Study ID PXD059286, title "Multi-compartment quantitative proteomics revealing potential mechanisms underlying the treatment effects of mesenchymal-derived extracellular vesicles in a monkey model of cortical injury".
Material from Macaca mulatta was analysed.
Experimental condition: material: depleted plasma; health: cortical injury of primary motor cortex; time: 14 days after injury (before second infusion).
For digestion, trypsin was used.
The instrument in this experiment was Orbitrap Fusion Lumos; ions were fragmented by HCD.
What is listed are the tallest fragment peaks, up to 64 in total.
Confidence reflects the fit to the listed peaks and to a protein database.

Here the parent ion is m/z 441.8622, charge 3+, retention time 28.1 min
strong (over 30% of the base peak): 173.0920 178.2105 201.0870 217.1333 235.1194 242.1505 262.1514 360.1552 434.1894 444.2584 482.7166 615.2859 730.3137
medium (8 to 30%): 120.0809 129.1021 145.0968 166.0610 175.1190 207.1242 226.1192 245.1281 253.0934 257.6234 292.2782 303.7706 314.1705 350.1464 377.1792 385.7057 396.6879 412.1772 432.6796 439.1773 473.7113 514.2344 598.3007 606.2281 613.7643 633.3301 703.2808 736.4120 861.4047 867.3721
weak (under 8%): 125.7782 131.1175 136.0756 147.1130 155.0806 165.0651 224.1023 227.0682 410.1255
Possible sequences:
* PFDPHDTHDSR	0.99
PTMs: none
Elemental formula: C56H78N18O20
Theoretical neutral mass: 1322.5640 Da
Intensity explained: 56%
Observed mass: 1322.565 Da
Order not fixed by the main ion series: none
Labelled peaks:
120.0809 → imm F
175.1190 → y1
207.1242 → int(PH-CO)
217.1333 → a2
235.1194 → int(PH)
245.1281 → b2
253.0934 → int(HD)
257.6234 → y4²⁺
262.1514 → y2
350.1464 → int(DPH)
360.1552 → b3
377.1792 → y3
434.1894 → y7²⁺
473.7113 → y8-H2O²⁺
482.7166 → y8²⁺
514.2344 → y4
613.7643 → y10²⁺
615.2859 → y5
703.2808 → int(PHDTHD)
730.3137 → y6
867.3721 → y7